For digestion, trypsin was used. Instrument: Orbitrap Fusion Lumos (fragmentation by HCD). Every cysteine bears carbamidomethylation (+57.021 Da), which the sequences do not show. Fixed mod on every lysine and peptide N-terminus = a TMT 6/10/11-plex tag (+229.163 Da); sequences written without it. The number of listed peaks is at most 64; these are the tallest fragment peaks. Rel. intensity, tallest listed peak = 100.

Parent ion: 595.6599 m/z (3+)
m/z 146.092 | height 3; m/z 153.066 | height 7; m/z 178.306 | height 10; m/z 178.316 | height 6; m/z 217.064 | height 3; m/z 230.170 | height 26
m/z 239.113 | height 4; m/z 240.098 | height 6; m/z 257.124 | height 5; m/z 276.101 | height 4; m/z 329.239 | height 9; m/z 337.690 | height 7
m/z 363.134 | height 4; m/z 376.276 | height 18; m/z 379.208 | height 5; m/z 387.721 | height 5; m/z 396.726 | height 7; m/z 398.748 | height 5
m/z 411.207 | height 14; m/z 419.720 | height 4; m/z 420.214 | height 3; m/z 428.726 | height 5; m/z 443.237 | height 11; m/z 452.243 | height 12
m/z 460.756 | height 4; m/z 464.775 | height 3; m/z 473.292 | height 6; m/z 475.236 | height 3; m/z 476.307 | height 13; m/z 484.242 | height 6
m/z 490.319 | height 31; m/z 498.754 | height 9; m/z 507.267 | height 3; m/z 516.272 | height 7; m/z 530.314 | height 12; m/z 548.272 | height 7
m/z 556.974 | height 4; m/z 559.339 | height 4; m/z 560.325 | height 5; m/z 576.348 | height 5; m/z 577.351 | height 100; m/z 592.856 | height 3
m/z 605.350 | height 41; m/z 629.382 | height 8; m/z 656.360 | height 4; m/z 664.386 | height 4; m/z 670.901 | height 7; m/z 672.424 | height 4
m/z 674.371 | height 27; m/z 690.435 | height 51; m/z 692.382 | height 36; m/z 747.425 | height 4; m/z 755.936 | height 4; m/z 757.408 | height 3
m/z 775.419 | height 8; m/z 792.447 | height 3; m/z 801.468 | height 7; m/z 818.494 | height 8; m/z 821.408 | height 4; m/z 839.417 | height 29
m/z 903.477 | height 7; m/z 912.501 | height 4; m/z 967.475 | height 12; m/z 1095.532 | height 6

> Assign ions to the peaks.
376.276 y1+, 490.319 y2+, 577.351 y3+, 690.435 y4+, 818.494 y5+, 329.239 b1+, 476.307 b2+, 605.350 b3+, 692.382 b4+, 839.417 b5+, 967.475 b6+, 1095.532 b7+, 473.292 y2-NH3+, 559.339 y3-H2O+, 560.325 y3-NH3+, 672.424 y4-H2O+, 801.468 y5-NH3+, 464.775 y6-H2O++, 674.371 b4-H2O+, 775.419 b5-CH4SO+, 821.408 b5-H2O+, 903.477 b6-CH4SO+, 664.386 a4+, 257.124 int(QQ), 276.101 int(M(+15.99)Q), 363.134 int(SM(+15.99)Q), 230.170 intact tag

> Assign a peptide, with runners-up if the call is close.
VFESM(+15.99)QQLSNK, near certain

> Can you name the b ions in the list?
b1, b2, b3, b4, b5, b6 and b7.